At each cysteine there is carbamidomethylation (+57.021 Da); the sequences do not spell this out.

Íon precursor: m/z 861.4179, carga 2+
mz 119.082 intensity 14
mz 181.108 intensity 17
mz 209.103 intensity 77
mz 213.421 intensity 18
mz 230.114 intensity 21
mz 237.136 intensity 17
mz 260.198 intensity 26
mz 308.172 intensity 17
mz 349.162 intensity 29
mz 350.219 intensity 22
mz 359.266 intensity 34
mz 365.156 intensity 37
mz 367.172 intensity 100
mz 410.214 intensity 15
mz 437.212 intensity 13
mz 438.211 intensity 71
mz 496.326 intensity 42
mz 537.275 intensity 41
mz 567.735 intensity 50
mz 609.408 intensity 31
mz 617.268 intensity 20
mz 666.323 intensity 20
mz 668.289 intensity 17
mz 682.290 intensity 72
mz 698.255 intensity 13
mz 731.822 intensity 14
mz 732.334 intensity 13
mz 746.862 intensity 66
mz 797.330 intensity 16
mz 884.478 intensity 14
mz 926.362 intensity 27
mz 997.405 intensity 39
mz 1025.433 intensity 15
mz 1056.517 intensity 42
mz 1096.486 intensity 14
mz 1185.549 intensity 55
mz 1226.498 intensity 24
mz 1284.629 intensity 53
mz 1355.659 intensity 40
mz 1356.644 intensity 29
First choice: TQHAVEGDCDIHVLK
Confidence: 99%
Competing matches: n/a
Mods: only the fixed ones; Precursor mass error: +0.6 ppm; Matched intensity: 73%; Backbone bonds with an ion: 10 of 14; Source protein: Alpha-2-HS-glycoprotein (AHSG, P12763); Measured neutral mass: 1720.821 Da; Peptide ends: one end was not made by the enzyme
What each peak is:
mz 119.082 intensity 14 unknown
mz 181.108 intensity 17 internal-HA-CO
mz 209.103 intensity 77 internal-HA
mz 213.421 intensity 18 unknown
mz 230.114 intensity 21 b2
mz 237.136 intensity 17 internal-HV
mz 260.198 intensity 26 y2
mz 308.172 intensity 17 internal-HAV
mz 349.162 intensity 29 b3-H2O
mz 350.219 intensity 22 internal-IHV
mz 359.266 intensity 34 y3
mz 365.156 intensity 37 unknown
mz 367.172 intensity 100 b3
mz 410.214 intensity 15 a4
mz 437.212 intensity 13 internal-HAVE
mz 438.211 intensity 71 b4
mz 496.326 intensity 42 y4
mz 537.275 intensity 41 b5
mz 567.735 intensity 50 unknown
mz 609.408 intensity 31 y5
mz 617.268 intensity 20 unknown
mz 666.323 intensity 20 b6
mz 668.289 intensity 17 unknown
mz 682.290 intensity 72 b12²⁺
mz 698.255 intensity 13 unknown
mz 731.822 intensity 14 b13²⁺
mz 732.334 intensity 13 unknown
mz 746.862 intensity 66 y13²⁺
mz 797.330 intensity 16 unknown
mz 884.478 intensity 14 y7
mz 926.362 intensity 27 unknown
mz 997.405 intensity 39 unknown
mz 1025.433 intensity 15 unknown
mz 1056.517 intensity 42 y9
mz 1096.486 intensity 14 unknown
mz 1185.549 intensity 55 y10
mz 1226.498 intensity 24 unknown
mz 1284.629 intensity 53 y11
mz 1355.659 intensity 40 y12
mz 1356.644 intensity 29 unknown

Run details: This one is from Homo sapiens. For digestion, trypsin was used. The data come from Q Exactive HF.